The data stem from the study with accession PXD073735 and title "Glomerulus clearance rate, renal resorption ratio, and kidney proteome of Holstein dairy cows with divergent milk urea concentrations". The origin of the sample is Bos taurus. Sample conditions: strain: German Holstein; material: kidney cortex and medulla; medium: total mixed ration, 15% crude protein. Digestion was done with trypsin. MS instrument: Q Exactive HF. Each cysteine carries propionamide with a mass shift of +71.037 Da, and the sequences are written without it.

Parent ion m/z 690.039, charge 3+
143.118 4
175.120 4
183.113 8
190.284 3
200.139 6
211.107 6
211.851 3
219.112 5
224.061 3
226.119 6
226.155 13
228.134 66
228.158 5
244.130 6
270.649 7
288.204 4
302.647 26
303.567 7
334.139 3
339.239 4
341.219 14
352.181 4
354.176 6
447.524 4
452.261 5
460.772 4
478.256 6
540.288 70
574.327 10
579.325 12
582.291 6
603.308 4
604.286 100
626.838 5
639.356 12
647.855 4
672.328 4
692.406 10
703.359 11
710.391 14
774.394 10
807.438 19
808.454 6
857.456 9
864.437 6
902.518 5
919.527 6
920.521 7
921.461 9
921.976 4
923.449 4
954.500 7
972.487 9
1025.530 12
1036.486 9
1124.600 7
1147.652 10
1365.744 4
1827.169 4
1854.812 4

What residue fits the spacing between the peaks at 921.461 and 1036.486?
Measured gap 115.025 versus residue mass 115.027: a match to aspartate (D).

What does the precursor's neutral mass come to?
Taking the proton mass 1.00728 off the m/z and then multiplying by 3 gives 2067.095 Da.

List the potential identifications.
1. LNLPKPQQIDFAVPANM[Oxidation]R: 99%

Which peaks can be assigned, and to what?
- y5, 604.286
- y5-CH4SO, 540.288
- b2, 228.134
- y5++, 302.647
- b3, 341.219
- y7-CH4SO, 710.391
- int. PK, 226.155
- int. PKPQQ, 579.325
- b11-NH3++, 639.356
- y6, 703.359
- b10, 1147.652
- y7, 774.394
- int. PKPQQI, 692.406
- b10++, 574.327
- y9-CH4SO, 972.487
- y9, 1036.486
- y8, 921.461
- y5-CH4SO++, 270.649
- int. PQ, 226.119
- int. PQQ, 354.176
- a2, 200.139
- int. PQQID, 582.291
- b8, 919.527
- b2-NH3, 211.107
- b15-NH3++, 808.454
- y15++, 864.437
- b8-NH3, 902.518
- int. FA, 219.112
- y6++, 352.181
- y1, 175.120
- int. LPK, 339.239
- b11++, 647.855
- b12, 1365.744
- int. DFA, 334.139

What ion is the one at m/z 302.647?
For m/z 302.647, the assignment is y5++: the last 5 residues (PANMR), charge 2+.